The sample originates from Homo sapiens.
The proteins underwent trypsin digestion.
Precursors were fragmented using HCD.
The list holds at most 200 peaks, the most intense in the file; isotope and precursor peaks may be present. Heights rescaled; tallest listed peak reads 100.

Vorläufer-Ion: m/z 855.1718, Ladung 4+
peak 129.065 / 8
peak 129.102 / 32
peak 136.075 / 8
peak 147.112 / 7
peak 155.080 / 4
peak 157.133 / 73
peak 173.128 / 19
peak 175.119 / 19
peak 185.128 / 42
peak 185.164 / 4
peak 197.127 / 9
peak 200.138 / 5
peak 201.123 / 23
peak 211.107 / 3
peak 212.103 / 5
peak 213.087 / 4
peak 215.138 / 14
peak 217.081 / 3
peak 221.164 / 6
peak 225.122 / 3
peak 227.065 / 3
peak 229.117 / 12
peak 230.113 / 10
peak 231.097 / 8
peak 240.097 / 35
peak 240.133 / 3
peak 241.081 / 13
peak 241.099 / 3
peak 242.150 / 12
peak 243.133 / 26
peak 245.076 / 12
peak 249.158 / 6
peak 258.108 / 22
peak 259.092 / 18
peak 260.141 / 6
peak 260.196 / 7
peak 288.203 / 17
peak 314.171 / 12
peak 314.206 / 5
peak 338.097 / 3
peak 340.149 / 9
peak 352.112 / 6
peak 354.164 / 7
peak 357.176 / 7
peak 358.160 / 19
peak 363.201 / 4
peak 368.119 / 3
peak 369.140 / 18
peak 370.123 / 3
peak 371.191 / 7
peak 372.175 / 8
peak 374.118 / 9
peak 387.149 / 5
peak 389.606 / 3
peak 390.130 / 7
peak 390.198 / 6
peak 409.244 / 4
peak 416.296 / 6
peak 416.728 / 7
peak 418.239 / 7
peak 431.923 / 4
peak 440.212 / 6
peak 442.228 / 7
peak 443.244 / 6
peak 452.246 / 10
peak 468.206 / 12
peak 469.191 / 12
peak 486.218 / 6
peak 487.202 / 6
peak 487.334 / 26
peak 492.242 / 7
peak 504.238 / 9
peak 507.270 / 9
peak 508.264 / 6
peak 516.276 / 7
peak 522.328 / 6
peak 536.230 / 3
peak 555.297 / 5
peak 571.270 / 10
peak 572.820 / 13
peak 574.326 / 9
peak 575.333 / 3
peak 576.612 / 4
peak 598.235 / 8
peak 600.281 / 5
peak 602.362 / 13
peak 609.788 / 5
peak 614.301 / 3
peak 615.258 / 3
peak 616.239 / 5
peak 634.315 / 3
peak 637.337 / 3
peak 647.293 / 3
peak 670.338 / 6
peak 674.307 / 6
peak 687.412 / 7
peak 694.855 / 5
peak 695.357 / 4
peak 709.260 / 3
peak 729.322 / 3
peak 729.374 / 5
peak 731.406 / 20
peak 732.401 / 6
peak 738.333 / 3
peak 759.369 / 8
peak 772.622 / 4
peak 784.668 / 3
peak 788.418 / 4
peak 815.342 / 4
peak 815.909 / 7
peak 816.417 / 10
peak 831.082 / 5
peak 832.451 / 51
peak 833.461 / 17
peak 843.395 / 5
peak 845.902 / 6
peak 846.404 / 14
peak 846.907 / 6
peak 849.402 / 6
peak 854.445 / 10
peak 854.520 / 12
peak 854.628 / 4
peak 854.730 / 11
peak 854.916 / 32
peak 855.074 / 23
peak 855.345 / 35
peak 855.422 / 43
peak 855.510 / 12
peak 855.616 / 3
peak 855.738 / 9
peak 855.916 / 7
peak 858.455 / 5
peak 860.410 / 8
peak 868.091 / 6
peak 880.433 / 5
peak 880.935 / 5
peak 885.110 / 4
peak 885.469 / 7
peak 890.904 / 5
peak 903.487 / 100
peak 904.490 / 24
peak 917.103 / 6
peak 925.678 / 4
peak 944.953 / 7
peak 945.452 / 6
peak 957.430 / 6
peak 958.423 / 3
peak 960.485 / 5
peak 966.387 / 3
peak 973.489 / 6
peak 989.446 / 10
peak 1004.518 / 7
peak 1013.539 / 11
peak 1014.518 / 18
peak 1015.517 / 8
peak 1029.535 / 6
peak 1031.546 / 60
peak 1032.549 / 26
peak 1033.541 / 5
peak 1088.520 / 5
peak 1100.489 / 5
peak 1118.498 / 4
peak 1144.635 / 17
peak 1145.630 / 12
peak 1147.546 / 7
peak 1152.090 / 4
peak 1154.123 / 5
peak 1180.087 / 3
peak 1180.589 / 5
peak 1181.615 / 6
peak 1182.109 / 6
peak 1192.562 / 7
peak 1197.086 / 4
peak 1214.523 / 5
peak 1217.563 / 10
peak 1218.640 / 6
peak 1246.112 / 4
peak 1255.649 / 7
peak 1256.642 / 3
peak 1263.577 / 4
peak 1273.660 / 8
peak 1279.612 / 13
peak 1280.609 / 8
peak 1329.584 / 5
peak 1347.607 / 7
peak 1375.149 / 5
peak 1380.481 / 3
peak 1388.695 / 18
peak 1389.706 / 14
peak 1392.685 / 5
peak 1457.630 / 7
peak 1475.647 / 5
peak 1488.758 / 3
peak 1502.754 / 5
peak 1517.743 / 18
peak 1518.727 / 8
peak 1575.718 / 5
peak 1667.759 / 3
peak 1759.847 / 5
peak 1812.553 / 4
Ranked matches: {"ALEQQ[Deamidated]VEEMKTQLEELEDELQATEDAKLR": "good, 90%", "ALEQ[Deamidated]QVEEMKTQLEELEDELQATEDAKLR": "speculative, 5%"}
Elemental formula: C143H237N37O57S | Theoretical neutral mass: 3416.6505 Da | Precursor error: +2.2 ppm | Protein: Myosin-9 (MYH9, P35579) | Protein positions: 1529-1557 | Species: Homo sapiens | Observed mass: 3416.658 Da
Peak assignments, assuming the first: a2+ = 157.13, y1+ = 175.12, b2+ = 185.13, y3-NH3++ = 200.14, internal-Q[Deamidated]V-CO = 201.12, internal-TQ-H2O = 212.10, internal-TE-H2O = 213.09, internal-LE-CO = 215.14, internal-ED-CO = 217.08, internal-LE-H2O = 225.12, internal-ED-H2O = 227.07, internal-Q[Deamidated]V = 229.12, internal-TQ = 230.11, internal-TE = 231.10, internal-EQ-H2O = 240.10, internal-EE-H2O = 241.08, internal-EQ-H2O M+1 = 241.10, internal-QL = 242.15, internal-LE = 243.13, internal-ED = 245.08, internal-EQ = 258.11, internal-EE = 259.09, internal-MK = 260.14, y2+ = 288.20, b3+ = 314.17, internal-Q[Deamidated]VE-H2O = 340.15, internal-LEE-H2O = 354.16, internal-QQ[Deamidated]V = 357.18, internal-Q[Deamidated]VE = 358.16, internal-EQQ[Deamidated]-H2O = 369.14, internal-LEQ = 371.19, internal-LEE = 372.18, internal-EDE = 374.12, internal-EQQ[Deamidated] = 387.15, internal-EEM = 390.13, y3+ = 416.30, y7++ = 416.73, b4+ = 442.23, y8-H2O++ = 443.24, y8++ = 452.25, internal-EQQ[Deamidated]V = 486.22, internal-Q[Deamidated]VEE = 487.20, y4+ = 487.33, y9-H2O++ = 507.27, y9++ = 516.28, b5+ = 571.27, y10++ = 572.82, y5+ = 602.36, y11++ = 637.34, b6+ = 670.34, y12++ = 694.86, y12++ M+1 = 695.36, y6+ = 731.41, y13++ = 759.37, y14++ = 815.91, y14++ M+1 = 816.42, y7+ = 832.45, y7+ M+1 = 833.46, y15++ = 880.43, y15++ M+1 = 880.94, y8-H2O+ = 885.47, y8+ = 903.49, y8+ M+1 = 904.49, y16++ = 944.95, y16++ M+1 = 945.45, y9-H2O+ = 1013.54, y9-NH3+ = 1014.52, y9-NH3+ M+1 = 1015.52, y9+ = 1031.55, y9+ M+1 = 1032.55, y10+ = 1144.64, y10+ M+1 = 1145.63, y20++ = 1180.09, y20++ M+1 = 1180.59, y11-H2O+ = 1255.65, y11-H2O+ M+1 = 1256.64, y11+ = 1273.66, y12+ = 1388.70, y12+ M+1 = 1389.71, y13+ = 1517.74, y15+ = 1759.85